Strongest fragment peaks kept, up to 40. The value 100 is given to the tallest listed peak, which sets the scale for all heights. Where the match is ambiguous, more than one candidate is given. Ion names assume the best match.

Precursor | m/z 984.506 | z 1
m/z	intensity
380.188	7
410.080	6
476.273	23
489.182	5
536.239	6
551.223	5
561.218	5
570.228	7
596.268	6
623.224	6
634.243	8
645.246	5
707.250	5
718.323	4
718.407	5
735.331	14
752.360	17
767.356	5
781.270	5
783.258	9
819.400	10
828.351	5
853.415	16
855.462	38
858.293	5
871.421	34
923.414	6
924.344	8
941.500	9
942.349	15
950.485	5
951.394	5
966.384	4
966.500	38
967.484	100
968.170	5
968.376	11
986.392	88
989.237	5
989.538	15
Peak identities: 967.484: precursor-17; 966.500: precursor-18; 855.462: y7; 476.273: y4; 752.360: b6; 853.415: b7; 735.331: b6-17; 380.188: b3; 596.268: b5; 718.407: y6
Peptide: EHIESRTL
Conf.: 99%
Molecular formula: C41H69N13O15 | Cleavages seen: 7 of 7 | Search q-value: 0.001 | Species: Homo sapiens

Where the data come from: The material is from Homo sapiens. Sample conditions: material: pleural effusion cells; clinical group: epithelioid malignant pleural mesothelioma; extract: HLA class I peptides (W6/32 immunoprecipitation). These peptides were analyzed without prior protease digestion. Spectra from Bruker Daltonics timsTOF series.